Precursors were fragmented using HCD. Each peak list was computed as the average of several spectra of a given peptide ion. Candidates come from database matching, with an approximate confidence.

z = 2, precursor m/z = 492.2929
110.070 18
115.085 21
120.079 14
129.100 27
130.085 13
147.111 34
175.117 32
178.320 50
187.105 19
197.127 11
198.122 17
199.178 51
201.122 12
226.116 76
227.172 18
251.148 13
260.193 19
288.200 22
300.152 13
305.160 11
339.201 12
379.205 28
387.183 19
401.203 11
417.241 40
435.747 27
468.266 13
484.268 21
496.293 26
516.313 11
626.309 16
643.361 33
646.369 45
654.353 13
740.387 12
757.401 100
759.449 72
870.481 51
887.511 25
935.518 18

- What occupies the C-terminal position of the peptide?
  Arginine, R.

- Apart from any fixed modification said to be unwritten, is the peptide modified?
  Modifications to report: none.

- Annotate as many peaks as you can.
  175.117 [y1]; 496.293 [y4]; 643.361 [y5]; 757.401 [y6]; 379.205 [y6(2+)]; 870.481 [y7]; 435.747 [y7(2+)]; 227.172 [b2]; 199.178 [a2]; 110.070 [imm H]; 120.079 [imm F]

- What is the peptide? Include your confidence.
  ILNFHLAR [near certain]